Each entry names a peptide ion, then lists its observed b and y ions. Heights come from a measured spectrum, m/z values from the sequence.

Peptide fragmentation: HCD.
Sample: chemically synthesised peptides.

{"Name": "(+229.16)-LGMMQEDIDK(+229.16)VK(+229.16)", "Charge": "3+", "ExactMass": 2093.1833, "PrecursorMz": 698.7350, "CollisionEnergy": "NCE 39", "mass": [343.254, 376.276, 400.276, 416.805, 474.318, 475.344, 530.860, 531.316, 588.374, 652.895, 662.357, 716.924, 782.444, 790.415, 810.430, 832.602, 847.965, 859.965, 876.475, 919.458, 947.629, 1034.485, 1060.713, 1147.569, 1175.740, 1262.596], "RelativeIntensity": [433, 599, 278, 999, 111, 255, 577, 289, 122, 55, 200, 78, 133, 133, 178, 144, 44, 78, 244, 78, 100, 366, 33, 55, 55, 189], "assignment": ["b1", "y1", "b2", "y3++", "y4++", "y2", "y5++", "b3", "y6++", "y7++", "b4", "y8++", "y9++", "b5", "b10++", "y3", "y10++", "b11++", "y11++", "b6", "y4", "b7", "y5", "b8", "y6", "b9"]}

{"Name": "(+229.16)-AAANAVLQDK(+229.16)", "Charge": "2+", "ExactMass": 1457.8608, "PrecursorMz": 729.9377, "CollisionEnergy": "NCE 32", "mass": [301.207, 372.244, 376.276, 443.282, 491.303, 557.324, 619.361, 628.362, 727.430, 732.445, 831.514, 840.514, 902.551, 968.573, 1016.594, 1083.600, 1087.631, 1158.668], "RelativeIntensity": [368, 368, 999, 315, 263, 368, 315, 526, 631, 473, 263, 315, 210, 158, 210, 526, 210, 263], "assignment": ["b1", "b2", "y1", "b3", "y2", "b4", "y3", "b5", "b6", "y4", "y5", "b7", "y6", "b8", "y7", "b9", "y8", "y9"]}

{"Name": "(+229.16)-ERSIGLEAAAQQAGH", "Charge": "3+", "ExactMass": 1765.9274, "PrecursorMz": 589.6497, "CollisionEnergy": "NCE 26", "mass": [156.077, 213.098, 258.161, 284.135, 301.677, 306.148, 358.219, 359.213, 386.729, 412.194, 443.271, 507.793, 540.253, 543.311, 578.830, 611.290, 614.348, 678.378, 682.327, 742.407, 753.364, 777.925, 806.436, 1227.689], "RelativeIntensity": [999, 579, 20, 260, 40, 10, 10, 20, 10, 40, 40, 180, 20, 110, 200, 50, 200, 240, 30, 330, 30, 310, 549, 10], "assignment": ["y1", "y2", "b2++", "y3", "b3++", "y6++", "b4++", "b1", "b5++", "y4", "b6++", "b7++", "y5", "b8++", "b9++", "y6", "b10++", "b11++", "y7", "b12++", "y8", "b13++", "b14++", "b10"]}

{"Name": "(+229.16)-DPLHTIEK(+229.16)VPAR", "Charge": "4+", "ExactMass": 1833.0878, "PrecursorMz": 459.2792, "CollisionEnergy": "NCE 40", "mass": [175.119, 246.156, 343.209, 345.197, 346.700, 397.224, 400.271, 427.261, 442.250, 464.793, 464.956, 518.287, 521.335, 555.334, 571.858, 640.388, 692.393, 799.535, 928.578, 1041.662, 1142.709], "RelativeIntensity": [450, 20, 160, 999, 70, 40, 110, 20, 470, 140, 10, 20, 240, 729, 380, 60, 20, 20, 40, 20, 20], "assignment": ["y1", "y2", "y3", "b1", "b4++", "b5++", "y5++", "y9+++", "b2", "y6++", "y10+++", "b7++", "y7++", "b3", "y8++", "y9++", "b4", "y5", "y6", "y7", "y8"]}

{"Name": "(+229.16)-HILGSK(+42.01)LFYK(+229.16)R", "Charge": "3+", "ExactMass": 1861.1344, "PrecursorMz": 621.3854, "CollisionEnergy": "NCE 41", "mass": [175.119, 184.118, 367.229, 421.758, 478.300, 480.313, 584.358, 593.397, 635.379, 650.419, 691.922, 695.440, 737.451, 748.464, 842.509, 907.556, 955.593, 1212.730, 1269.752, 1382.836, 1495.920], "RelativeIntensity": [669, 50, 999, 60, 70, 470, 80, 280, 280, 190, 340, 100, 140, 290, 130, 100, 130, 80, 200, 240, 140], "assignment": ["y1", "b1++", "b1", "y4++", "y5++", "b2", "b8++", "b3", "y8++", "b4", "y9++", "y3", "b5", "y10++", "y4", "b6", "y5", "y7", "y8", "y9", "y10"]}

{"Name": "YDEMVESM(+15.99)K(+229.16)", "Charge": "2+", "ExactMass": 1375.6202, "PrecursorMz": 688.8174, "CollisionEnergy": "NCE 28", "mass": [279.098, 376.276, 408.140, 485.251, 523.311, 539.181, 549.772, 610.343, 638.249, 739.386, 767.292, 838.454, 969.495], "RelativeIntensity": [300, 210, 599, 70, 190, 290, 100, 649, 110, 999, 100, 460, 100], "assignment": ["b2", "y1", "b3", "y6++", "y2", "b4", "y7++", "y3", "b5", "y4", "b6", "y5", "y6"]}